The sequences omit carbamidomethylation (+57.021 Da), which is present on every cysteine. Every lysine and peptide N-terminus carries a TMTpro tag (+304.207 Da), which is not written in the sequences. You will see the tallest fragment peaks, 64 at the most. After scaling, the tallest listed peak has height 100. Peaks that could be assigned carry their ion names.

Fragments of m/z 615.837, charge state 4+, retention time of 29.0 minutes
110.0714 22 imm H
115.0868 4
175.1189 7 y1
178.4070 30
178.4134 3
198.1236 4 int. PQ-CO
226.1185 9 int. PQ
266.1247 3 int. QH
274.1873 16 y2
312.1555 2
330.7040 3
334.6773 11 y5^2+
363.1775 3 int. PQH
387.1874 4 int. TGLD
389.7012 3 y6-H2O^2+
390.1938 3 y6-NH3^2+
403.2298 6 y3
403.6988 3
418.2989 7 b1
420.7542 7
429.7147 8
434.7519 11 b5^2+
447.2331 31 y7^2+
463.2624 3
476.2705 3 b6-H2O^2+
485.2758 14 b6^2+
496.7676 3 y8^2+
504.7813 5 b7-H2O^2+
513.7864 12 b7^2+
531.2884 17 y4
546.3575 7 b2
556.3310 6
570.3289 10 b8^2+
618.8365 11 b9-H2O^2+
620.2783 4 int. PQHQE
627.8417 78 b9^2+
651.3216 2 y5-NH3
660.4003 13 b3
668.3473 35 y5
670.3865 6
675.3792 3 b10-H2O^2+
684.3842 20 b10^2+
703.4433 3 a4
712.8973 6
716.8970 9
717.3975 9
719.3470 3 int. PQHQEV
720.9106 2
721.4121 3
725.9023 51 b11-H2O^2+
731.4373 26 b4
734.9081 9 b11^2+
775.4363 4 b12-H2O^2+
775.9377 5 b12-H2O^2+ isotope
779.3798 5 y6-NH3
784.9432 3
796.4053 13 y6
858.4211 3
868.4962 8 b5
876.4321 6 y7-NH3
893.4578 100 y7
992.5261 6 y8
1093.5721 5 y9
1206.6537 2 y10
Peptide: LQNAHTGLDLTVPQHQEVR (confidence 99%)
Mods: only the fixed ones | Matched intensity: 85% | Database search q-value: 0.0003 | Protein's organism: Homo sapiens | Precursor neutral mass: 2459.319 Da | Order taken from the database: none

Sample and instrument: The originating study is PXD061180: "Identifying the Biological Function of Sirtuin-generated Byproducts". The sample originates from Homo sapiens. Recorded for this sample: strain: HCT116; material: cell lysate; extract: soluble fraction after 48-58 °C heat gradient; multiplexed treatments: water control, O-acetyl-ADP-ribose, ADP-ribose, nicotinamide, NAD, AMP (1 mM each). The protein sample was treated with trypsin for digestion. Acquired on Orbitrap Fusion Lumos with HCD.